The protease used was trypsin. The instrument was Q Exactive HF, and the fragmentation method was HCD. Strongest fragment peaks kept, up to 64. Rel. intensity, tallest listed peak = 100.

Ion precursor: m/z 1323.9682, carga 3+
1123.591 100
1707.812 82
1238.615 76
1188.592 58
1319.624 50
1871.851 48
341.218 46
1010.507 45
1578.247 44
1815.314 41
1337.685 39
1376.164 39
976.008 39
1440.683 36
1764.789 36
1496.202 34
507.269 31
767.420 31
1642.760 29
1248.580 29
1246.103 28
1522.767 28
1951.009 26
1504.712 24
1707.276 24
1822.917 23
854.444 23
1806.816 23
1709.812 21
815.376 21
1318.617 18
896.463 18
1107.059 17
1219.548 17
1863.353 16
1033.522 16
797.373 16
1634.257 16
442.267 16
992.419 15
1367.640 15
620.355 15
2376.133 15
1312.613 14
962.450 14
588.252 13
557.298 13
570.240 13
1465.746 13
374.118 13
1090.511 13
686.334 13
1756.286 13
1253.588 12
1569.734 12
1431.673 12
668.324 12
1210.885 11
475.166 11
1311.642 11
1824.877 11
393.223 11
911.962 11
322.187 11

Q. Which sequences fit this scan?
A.
- VQLTDEEFQELFDYFDKDKGGQVDINEFINAFR	near certain, 99%

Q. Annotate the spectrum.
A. 322.187 y2; 341.218 b3; 374.118 int DEE; 393.223 y3; 442.267 b4; 475.166 int TDEE; 507.269 y4; 557.298 b5; 620.355 y5; 668.324 b6-H2O; 686.334 b6; 767.420 y6; 797.373 b7-H2O; 815.376 b7; 854.444 y15^2; 896.463 y7; 911.962 y16^2; 962.450 b8; 976.008 y17^2; 1010.507 y8; 1033.522 y18^2; 1090.511 b9; 1107.059 y19^2; 1123.591 y9; 1188.592 y20^2; 1219.548 b10; 1238.615 y10; 1246.103 y21^2; 1319.624 y22^2; 1337.685 y11; 1367.640 y23-NH3^2; 1376.164 y23^2; 1431.673 y24-H2O^2; 1440.683 y24^2; 1465.746 y12; 1496.202 y25-NH3^2; 1504.712 y25^2; 1522.767 y13; 1569.734 y26-NH3^2; 1578.247 y26^2; 1634.257 y27-NH3^2; 1642.760 y27^2; 1707.276 y28^2; 1756.286 y29-NH3^2; 1764.789 y29^2; 1806.816 y30-NH3^2; 1815.314 y30^2; 1822.917 y16; 1824.877 b31^2; 1863.353 y31-NH3^2; 1871.851 y31^2; 1951.009 y17; 2376.133 y20

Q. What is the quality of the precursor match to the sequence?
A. Theoretical m/z = 1323.9654, thus error = +2.1 ppm.